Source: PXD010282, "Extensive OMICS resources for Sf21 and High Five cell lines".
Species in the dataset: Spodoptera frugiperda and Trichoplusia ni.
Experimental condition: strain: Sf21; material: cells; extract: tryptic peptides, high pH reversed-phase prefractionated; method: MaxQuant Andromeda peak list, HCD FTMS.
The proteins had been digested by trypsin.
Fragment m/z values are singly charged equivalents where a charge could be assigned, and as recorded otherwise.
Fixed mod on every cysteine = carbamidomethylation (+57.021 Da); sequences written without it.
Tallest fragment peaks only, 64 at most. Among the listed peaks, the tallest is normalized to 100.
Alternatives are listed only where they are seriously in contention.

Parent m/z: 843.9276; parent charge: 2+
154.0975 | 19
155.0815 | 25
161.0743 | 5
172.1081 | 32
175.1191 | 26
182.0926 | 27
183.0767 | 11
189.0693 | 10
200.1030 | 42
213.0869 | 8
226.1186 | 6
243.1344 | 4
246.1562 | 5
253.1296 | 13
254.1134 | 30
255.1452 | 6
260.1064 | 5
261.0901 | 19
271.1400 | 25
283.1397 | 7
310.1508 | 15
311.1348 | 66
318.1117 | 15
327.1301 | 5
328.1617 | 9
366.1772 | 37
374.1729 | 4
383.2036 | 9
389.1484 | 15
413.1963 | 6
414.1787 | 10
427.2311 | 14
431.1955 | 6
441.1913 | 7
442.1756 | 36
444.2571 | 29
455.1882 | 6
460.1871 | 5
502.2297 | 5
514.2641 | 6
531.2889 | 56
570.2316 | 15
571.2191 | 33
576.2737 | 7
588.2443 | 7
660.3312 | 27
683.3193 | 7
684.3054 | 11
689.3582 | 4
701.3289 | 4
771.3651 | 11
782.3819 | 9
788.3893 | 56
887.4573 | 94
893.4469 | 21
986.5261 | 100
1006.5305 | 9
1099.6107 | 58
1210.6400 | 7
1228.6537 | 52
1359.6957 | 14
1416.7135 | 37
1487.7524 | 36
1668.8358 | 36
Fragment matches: 175.1191 y1 | 246.1562 y2 | 444.2571 y4 | 531.2889 y5 | 660.3312 y6 | 788.3893 y7 | 887.4573 y8 | 986.5261 y9 | 1099.6107 y10 | 1228.6537 y11 | 1359.6957 y12 | 1416.7135 y13 | 1487.7524 y14 | 200.1030 b2 | 271.1400 b3 | 328.1617 b4 | 588.2443 b6 | 701.3289 b7 | 427.2311 y4-NH3 | 514.2641 y5-NH3 | 771.3651 y7-NH3 | 1210.6400 y11-H2O | 182.0926 b2-H2O | 183.0767 b2-NH3 | 253.1296 b3-H2O | 254.1134 b3-NH3 | 310.1508 b4-H2O | 311.1348 b4-NH3 | 441.1913 b5-H2O | 442.1756 b5-NH3 | 570.2316 b6-H2O | 571.2191 b6-NH3 | 683.3193 b7-H2O | 684.3054 b7-NH3 | 782.3819 b8-H2O | 172.1081 a2 | 161.0743 internal GM-CO | 189.0693 internal GM | 243.1344 internal EI | 260.1064 internal AGM | 261.0901 internal ME | 318.1117 internal GME | 374.1729 internal MEI | 389.1484 internal AGME | 431.1955 internal GMEI
Peptide matches:
* QAAGMEIVVQESPTAR, probability 0.99
Modified residues: none; Elemental formula: C70H119N21O25S; Monoisotopic mass: 1685.8407 Da; Cleavages seen: 13 of 15; Precursor neutral mass: 1685.841 Da; Order not fixed by the main ion series: Q1-A2, P13-T14